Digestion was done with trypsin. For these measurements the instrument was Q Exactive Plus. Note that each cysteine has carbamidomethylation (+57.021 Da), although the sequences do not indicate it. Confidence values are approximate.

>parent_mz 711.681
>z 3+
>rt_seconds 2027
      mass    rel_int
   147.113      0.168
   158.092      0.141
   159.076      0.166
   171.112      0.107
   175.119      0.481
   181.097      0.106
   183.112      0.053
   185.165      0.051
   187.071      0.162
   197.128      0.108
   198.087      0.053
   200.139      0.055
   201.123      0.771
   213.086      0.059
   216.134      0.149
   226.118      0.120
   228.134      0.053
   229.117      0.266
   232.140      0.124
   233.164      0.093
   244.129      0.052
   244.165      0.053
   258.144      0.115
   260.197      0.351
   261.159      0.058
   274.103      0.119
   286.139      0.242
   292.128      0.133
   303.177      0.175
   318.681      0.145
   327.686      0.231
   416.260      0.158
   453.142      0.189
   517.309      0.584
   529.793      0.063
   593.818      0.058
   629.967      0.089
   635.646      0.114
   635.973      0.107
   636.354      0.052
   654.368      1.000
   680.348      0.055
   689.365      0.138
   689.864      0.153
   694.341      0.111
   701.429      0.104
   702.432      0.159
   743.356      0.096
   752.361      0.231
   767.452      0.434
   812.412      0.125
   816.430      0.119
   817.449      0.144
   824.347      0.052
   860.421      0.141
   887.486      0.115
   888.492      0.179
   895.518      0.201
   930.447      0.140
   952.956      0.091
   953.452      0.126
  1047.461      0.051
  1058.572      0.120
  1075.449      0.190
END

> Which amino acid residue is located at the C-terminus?
Arginine [R].

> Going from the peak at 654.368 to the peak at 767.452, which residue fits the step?
With a residue mass of 113.084, leucine or isoleucine (L/I) matches the gap of 113.084.

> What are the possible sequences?
DLGESKSDDGAYQIHTLAGR
Posterior probability: 99%

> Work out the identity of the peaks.
175.119 (y1), 232.140 (y2), 303.177 (y3), 416.260 (y4), 517.309 (y5), 654.368 (y6), 327.686 (y6(2+)), 767.452 (y7), 1058.572 (y9), 529.793 (y9(2+)), 593.818 (y11(2+)), 752.361 (y14(2+)), 952.956 (y18(2+)), 229.117 (b2), 286.139 (b3), 1075.449 (b11), 158.092 (y1-NH3), 636.354 (y6-H2O), 318.681 (y6-H2O(2+)), 743.356 (y14-H2O(2+)), 201.123 (a2), 258.144 (a3), 1047.461 (a11), 159.076 (internal GE-CO), 171.112 (internal LG), 187.071 (internal GE), 216.134 (internal SK), 274.103 (internal GES), 292.128 (internal YQ), 953.452 (y18(2+) 13C)